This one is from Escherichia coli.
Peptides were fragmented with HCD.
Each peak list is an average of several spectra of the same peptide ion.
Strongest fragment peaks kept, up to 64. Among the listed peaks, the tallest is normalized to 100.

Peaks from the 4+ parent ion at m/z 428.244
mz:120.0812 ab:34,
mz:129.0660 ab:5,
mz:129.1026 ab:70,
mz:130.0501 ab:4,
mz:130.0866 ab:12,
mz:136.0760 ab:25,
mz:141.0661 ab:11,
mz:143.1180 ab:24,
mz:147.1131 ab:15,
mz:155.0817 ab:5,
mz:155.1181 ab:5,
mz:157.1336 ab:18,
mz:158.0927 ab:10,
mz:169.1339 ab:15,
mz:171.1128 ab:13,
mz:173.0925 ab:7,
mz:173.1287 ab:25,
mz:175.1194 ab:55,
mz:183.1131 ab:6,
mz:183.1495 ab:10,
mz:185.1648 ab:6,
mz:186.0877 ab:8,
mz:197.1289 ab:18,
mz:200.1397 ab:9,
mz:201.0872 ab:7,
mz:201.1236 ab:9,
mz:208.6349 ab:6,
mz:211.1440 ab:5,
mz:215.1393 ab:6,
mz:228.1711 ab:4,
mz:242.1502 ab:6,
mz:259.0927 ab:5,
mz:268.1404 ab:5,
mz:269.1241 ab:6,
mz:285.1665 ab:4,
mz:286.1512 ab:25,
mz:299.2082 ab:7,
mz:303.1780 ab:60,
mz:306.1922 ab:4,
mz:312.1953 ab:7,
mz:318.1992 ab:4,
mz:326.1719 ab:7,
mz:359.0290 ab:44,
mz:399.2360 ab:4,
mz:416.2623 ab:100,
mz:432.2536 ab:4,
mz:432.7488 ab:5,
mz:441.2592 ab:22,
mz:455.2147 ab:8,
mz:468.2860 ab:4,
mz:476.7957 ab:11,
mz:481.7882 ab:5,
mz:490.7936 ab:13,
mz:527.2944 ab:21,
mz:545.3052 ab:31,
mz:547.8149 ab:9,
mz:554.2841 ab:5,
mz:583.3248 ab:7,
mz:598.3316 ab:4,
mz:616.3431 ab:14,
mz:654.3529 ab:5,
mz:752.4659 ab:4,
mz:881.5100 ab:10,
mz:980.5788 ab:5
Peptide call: KVAKPVEEVNAEIQR
Confidence: 0.99
Could also be: -
PTMs: none | Formula: C74H128N22O24 | Calculated monoisotopic mass: 1708.9472 Da | Taxon: Escherichia coli | Order not shown by the fragments: K1-V2, K4-E7
Annotated peaks: 416.26 y(3); 303.18 y(2); 175.12 y(1); 545.31 y(4); 286.15 y(2)-NH3; 143.12 VA-CO internal; 441.26 b(8) 2+; 527.29 y(4)-H2O; 197.13 PV internal; 169.13 PV-CO internal; 616.34 y(5); 490.79 b(9) 2+; 171.11 VA internal; 881.51 b(8); 158.09 y(1)-NH3; 547.81 b(10) 2+; 200.14 AK internal; 455.21 PVEE internal; 186.09 NA internal; 299.21 b(3); 326.17 PVE internal; 173.09 AE-CO internal; 201.09 AE internal; 242.15 IQ internal; 208.63 y(3) 2+; 980.58 b(9); 554.28 PVEEV internal; 481.79 b(9)-H2O 2+; 432.75 b(8)-NH3 2+; 259.09 EE internal; 211.14 b(2)-NH3; 228.17 b(2); 598.33 y(5)-H2O; 399.24 y(3)-NH3; 285.17 y(2)-H2O; 752.47 b(7)